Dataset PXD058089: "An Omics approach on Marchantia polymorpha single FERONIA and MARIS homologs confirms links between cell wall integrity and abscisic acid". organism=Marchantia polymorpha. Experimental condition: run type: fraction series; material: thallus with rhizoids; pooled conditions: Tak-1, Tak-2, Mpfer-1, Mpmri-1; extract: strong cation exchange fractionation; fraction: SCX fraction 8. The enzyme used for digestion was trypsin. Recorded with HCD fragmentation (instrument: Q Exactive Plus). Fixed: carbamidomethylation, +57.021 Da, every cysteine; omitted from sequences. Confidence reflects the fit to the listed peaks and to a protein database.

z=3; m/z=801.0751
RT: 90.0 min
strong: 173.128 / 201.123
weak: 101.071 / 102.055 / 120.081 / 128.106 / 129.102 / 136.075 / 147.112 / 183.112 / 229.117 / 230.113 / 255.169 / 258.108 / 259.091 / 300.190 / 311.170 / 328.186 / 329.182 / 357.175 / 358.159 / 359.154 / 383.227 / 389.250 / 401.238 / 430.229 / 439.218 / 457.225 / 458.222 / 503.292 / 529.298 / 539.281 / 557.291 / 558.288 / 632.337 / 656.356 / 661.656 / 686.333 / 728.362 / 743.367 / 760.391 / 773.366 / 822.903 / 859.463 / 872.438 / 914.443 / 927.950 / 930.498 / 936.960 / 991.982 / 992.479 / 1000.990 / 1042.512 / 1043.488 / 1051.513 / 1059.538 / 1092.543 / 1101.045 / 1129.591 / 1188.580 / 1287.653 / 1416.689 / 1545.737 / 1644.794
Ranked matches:
* TVVTQEVVEEVEEAVQENGGKK 99%
Modified residues: none
Chemical formula: C101H169N27O40
Error: +0.6 ppm
Matched intensity: 91%
Cleavages seen: 18 of 21
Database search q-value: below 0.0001
Protein match: Nucleolar protein 56 (AXG93_2415s1090, A0A176VUP9)
Organism: Marchantia polymorpha
Measured neutral mass: 2400.203 Da
Residues the ladder does not order: T1-V2, G19-K21
Ion assignments:
y1	147.112
y4	389.250
y5	503.292
y6	632.337
y7	760.391
y8	859.463
y8++	430.229
y9	930.498
y10	1059.538
y11	1188.580
y12	1287.653
y13	1416.689
y14	1545.737
y14++	773.366
y15	1644.794
y15++	822.903
y16++	872.438
y17++	936.960
y18++	1000.990
y19++	1051.513
y20++	1101.045
b2	201.123
b3	300.190
b4	401.238
b5	529.298
y1-H2O	129.102
y7-NH3	743.367
y10-NH3	1042.512
y17-H2O++	927.950
y18-H2O++	991.982
y18-NH3++	992.479
b2-H2O	183.112
b4-H2O	383.227
a2	173.128
int EV	229.117
int TQ	230.113
int QE	258.108
int EE	259.091
int VTQ-H2O	311.170
int EVV	328.186
int VTQ	329.182
int QEV	357.175
int VEE	358.159
int TQE	359.154
int EVVE	457.225
int VTQE	458.222
immonium Q	101.071
immonium E	102.055